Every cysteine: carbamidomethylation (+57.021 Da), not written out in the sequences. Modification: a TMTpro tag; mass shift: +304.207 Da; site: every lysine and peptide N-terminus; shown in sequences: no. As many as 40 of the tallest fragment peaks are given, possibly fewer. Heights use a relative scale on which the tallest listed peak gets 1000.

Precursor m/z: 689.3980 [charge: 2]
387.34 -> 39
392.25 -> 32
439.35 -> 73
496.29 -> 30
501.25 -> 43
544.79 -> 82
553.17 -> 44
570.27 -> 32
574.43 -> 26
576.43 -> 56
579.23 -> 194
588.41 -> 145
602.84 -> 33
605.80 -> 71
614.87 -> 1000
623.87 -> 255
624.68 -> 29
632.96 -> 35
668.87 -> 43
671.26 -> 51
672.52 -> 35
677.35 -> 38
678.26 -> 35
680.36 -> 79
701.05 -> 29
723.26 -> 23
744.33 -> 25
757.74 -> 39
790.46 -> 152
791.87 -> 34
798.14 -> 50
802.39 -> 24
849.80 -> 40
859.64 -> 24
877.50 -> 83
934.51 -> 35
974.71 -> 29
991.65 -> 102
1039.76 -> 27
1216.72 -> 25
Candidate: ASLTLSGGPSAL [0.99]
Elemental formula: C54[13C]7H105N13[15N]2O20
Calculated monoisotopic mass: 1376.7836 Da
Share of listed intensity explained: 26%
Bond coverage: 6 of 11
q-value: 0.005
Source protein: Protein PAXX (PAXX, Q9BUH6)
Residues: 94-105
Taxon: Homo sapiens
Termini: one end was not made by the enzyme
Order not shown by the fragments: A1-L3, P9-L12
Explained peaks:
387.34: y4
501.25: y6
570.27: y7-H2O
576.43: b3
588.41: y7
677.35: b4
680.36: precursor-H2O++
790.46: b5
802.39: y9
859.64: b6-H2O
877.50: b6
934.51: b7
991.65: b8

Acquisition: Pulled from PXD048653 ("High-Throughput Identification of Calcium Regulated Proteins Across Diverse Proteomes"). Taxon: Homo sapiens. The sample: strain: HEK293T; material: cell lysate, soluble fraction after heating; treatment: thermal gradient 42-62 °C (PISA); fraction: 3. enzyme=trypsin. The measurements used Orbitrap Eclipse as the mass spectrometer and CID for fragmentation. The fragment scans are low resolution (about ±0.5 m/z).